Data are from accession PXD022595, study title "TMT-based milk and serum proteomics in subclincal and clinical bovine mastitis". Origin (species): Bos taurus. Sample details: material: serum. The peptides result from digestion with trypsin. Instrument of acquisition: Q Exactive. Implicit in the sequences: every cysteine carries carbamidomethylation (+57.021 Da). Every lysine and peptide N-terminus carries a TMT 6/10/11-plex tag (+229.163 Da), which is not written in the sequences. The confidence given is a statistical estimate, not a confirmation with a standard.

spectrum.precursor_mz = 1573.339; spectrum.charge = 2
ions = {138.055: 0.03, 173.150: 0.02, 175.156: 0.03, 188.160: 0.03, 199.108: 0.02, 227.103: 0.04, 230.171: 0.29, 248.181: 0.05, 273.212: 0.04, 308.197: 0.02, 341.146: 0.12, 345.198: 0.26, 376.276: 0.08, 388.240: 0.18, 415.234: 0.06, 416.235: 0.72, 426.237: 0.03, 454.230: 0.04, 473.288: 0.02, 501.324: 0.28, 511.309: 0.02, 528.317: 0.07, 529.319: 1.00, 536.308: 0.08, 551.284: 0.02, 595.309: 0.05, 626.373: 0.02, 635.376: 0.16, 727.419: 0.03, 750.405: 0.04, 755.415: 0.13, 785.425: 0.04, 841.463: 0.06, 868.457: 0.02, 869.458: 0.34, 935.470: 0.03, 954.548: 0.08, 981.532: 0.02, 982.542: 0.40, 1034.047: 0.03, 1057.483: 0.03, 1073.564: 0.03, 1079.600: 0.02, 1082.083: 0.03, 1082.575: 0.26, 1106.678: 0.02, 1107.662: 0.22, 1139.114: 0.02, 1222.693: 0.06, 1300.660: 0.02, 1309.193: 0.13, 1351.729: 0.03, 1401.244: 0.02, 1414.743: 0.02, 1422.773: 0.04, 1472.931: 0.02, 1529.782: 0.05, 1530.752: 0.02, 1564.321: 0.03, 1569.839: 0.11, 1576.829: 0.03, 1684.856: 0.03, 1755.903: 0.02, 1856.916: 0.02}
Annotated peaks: int(PE-28) = 199.11, int(PE) = 227.10, tag ion = 230.17, int(LPP) = 308.20, int(PEN) = 341.15, b1 = 345.20, y1 = 376.28, a2 = 388.24, b2 = 416.24, int(IPEN) = 454.23, a3 = 501.32, b3-18 = 511.31, b3 = 529.32, y2 = 536.31, int(PENLP) = 551.28, int(PPLTAD) = 595.31, b4 = 626.37, y3 = 635.38, a5 = 727.42, y4 = 750.41, b5 = 755.42, a6 = 841.46, b6 = 869.46, a7 = 954.55, b7 = 982.54, y14(2+) = 1034.05, y15-18(2+) = 1073.56, b8 = 1079.60, y15(2+) = 1082.58, y5 = 1107.66, y16(2+) = 1139.11, y6 = 1222.69, y19(2+) = 1309.19, y7 = 1351.73, y21(2+) = 1401.24, y8 = 1422.77, y9 = 1569.84, y10 = 1684.86, y11 = 1755.90
Peptide candidates: {"DAIPENLPPLTADFAEDKDVCK": "99%"}
Formula: C131[13C]12H228N29[15N]3O44S
Calculated monoisotopic mass: 3144.6622 Da
Share of listed intensity explained: 88%
Bonds covered: 19 of 21
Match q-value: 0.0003
Protein match: Albumin (ALB, P02769)
Taxon: Bos taurus
Order taken from the database: P9-T11